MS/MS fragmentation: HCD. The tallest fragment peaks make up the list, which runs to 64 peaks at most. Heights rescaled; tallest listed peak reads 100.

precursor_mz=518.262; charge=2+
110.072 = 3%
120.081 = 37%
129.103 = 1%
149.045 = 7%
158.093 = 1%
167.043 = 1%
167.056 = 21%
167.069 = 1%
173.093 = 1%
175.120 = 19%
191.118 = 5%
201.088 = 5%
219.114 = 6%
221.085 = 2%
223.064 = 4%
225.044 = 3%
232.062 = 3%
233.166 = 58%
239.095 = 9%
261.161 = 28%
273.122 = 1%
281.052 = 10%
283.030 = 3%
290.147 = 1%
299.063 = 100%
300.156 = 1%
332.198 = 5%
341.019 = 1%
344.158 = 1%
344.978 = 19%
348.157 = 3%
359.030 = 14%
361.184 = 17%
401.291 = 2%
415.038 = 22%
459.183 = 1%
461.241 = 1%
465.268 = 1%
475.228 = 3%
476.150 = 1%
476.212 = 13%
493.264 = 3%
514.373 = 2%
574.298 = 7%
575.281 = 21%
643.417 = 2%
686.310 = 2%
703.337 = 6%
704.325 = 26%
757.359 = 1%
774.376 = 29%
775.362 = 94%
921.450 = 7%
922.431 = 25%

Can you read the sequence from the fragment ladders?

Charge 2+ and m/z 518.262 put the neutral mass of the precursor at 1034.509 Da.

In the y series, reading runs from the C-terminus and begins at water plus a proton (19.018):
y1 175.120: +156.102 = R
y2 290.147: +115.027 = D
y3 361.184: +71.037 = A
y4 476.212: +115.028 = perhaps D
y5 575.281: +99.069 = V
y6 704.325: +129.044 = E
y7 775.362: +71.037 = A
y8 922.431: +147.069 = F
Between the last y ion and the whole peptide (MH+): 113.09 = L/I

b ions, from the N-terminus, starting at a proton (1.007):
b2 261.161: +260.154 = a gap that may be F + L/I (this step gives no order)
b3 332.198: +71.037 = A
b4 461.241: +129.043 = E

These singly charged ions give only part of the sequence: LFAEV[gap 115.028]ADR. Leu and Ile weigh the same, so both are written L.

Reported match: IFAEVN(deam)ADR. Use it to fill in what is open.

The gap of 115.028 is N(deam), calculated 115.027.
The whole peptide comes to 1034.503 Da, against 1034.509 measured.

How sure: almost certain
Ion assignments:
- 120.081: F immonium
- 158.093: y1-NH3
- 173.093: int(AE-CO)
- 175.120: y1
- 191.118: int(FA-CO)
- 201.088: int(AE)
- 219.114: int(FA)
- 233.166: a2
- 261.161: b2
- 273.122: y2-NH3
- 290.147: y2
- 300.156: int(AEV)
- 332.198: b3
- 344.158: y3-NH3
- 348.157: int(FAE)
- 361.184: y3
- 459.183: y4-NH3
- 461.241: b4
- 476.212: y4
- 575.281: y5
- 686.310: y6-H2O
- 704.325: y6
- 775.362: y7
- 922.431: y8
Likely co-fragmented peptide: RQAHHTDKFSSQELILR (4+), giving y3 401.291, b4 493.264, y4 514.373, y5 643.417